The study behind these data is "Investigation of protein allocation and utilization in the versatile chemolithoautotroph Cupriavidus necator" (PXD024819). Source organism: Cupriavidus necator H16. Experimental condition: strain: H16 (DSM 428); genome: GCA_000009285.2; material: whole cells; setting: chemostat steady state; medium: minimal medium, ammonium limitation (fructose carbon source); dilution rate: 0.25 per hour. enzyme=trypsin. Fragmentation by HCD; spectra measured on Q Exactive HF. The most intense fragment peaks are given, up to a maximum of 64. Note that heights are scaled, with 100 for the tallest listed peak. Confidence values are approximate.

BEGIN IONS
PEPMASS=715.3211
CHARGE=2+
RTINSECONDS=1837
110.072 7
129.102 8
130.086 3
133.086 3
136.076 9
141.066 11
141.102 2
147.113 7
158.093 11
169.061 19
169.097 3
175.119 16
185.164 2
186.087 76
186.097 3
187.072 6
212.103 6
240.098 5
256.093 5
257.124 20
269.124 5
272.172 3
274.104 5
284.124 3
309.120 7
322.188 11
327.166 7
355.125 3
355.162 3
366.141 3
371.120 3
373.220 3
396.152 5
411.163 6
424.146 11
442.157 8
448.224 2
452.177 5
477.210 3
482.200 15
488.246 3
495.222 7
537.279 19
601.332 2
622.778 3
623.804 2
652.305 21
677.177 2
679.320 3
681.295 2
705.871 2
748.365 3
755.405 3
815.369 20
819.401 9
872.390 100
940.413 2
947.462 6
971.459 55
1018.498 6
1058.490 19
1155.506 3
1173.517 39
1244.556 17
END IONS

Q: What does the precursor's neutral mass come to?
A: It comes to 1428.628 Da, via (m/z − 1.00728) × 2.

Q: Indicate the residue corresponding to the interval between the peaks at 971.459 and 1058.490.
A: The gap amounts to 87.031; the matching residue is serine (S) at residue mass 87.032.

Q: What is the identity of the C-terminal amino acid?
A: Residue: arginine (R).

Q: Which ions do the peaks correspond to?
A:
m/z 175.119: y_1 +R
m/z 322.188: y_2 +F
m/z 537.279: y_4 +TN
m/z 652.305: y_5 +D
m/z 815.369: y_6 +Y
m/z 872.390: y_7 +G
m/z 971.459: y_8 +V
m/z 1058.490: y_9 +S
m/z 1173.517: y_10 +N[Deamidated]
m/z 1244.556: y_11 +A
m/z 622.778: y_11^2
m/z 186.087: b_2 +AN
m/z 257.124: b_3 +A
m/z 1155.506: y_10-H2O
m/z 169.061: b_2-NH3
m/z 240.098: b_3-NH3
m/z 355.125: b_4-NH3
m/z 442.157: b_5-NH3
m/z 158.093: a_2
m/z 187.072: int AN[Deamidated]
m/z 256.093: int AN[Deamidated]S-H2O
m/z 274.104: int AN[Deamidated]S
m/z 136.076: imm Y

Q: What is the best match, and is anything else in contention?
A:
  ANAN[Deamidated]SVGYDTNFR (firm, 99%)

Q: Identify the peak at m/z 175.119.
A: m/z 175.119: y_1, the last residue (R), charge 1+.

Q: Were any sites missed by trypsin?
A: Missed cleavages: none.

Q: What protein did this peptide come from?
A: Bifunctional purine biosynthesis protein PurH (purH, Q0KEC0), residues 159 to 171.

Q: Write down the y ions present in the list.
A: y1, y2, y4, y5, y6, y7, y8, y9, y10 and y11.